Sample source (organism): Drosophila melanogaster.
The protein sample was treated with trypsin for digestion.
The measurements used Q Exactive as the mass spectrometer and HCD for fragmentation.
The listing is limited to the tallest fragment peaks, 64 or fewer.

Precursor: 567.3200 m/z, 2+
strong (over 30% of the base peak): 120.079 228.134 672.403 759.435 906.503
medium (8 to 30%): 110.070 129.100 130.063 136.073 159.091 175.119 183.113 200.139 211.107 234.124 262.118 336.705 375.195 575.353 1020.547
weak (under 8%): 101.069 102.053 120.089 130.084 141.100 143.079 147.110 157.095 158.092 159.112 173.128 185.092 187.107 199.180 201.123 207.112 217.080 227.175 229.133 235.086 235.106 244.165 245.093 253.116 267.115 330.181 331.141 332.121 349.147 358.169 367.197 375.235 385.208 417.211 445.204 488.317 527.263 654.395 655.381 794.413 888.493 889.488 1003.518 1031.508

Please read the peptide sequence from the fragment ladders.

The precursor m/z of 567.3200 at charge 2+ translates to a neutral mass of 1132.625 Da.

Beginning at water plus a proton (19.018), read the y ions from the C-terminus:
y1 175.119: +156.101 = R
y3 375.235: +200.116 = a gap (could be L/I + S, or T + V, in either order)
y4 488.317: +113.082 = L/I
y5 575.353: +87.036 = S
y6 672.403: +97.050 = P
y7 759.435: +87.032 = S
y8 906.503: +147.068 = F
y9 1020.547: +114.044 = N
Interval from the last y ion to the full peptide (MH+): 113.09 = L/I

That gives LNFSPSL[200.116]R; these steps do not settle the rest. L stands for leucine or isoleucine, which have the same mass.

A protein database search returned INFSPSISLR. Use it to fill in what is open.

Gap 200.116 -> SL (200.116)
The whole peptide comes to 1132.624 Da, against 1132.625 measured.

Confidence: confident
Explained peaks:
- 175.119: y_1
- 375.235: y_3
- 488.317: y_4
- 575.353: y_5
- 672.403: y_6
- 336.705: y_6^2
- 759.435: y_7
- 906.503: y_8
- 1020.547: y_9
- 228.134: b_2
- 158.092: y_1-NH3
- 654.395: y_6-H2O
- 655.381: y_6-NH3
- 888.493: y_8-H2O
- 1003.518: y_9-NH3
- 211.107: b_2-NH3
- 445.204: b_4-NH3
- 200.139: a_2
- 173.128: internal SI-CO
- 183.113: internal SI-H2O
- 185.092: internal SP
- 201.123: internal SI
- 207.112: internal FS-CO
- 234.124: internal NF-CO
- 235.106: internal FS
- 262.118: internal NF
- 331.141: internal NFS-H2O
- 349.147: internal NFS
- 385.208: internal SPSI
- 120.079: imm. F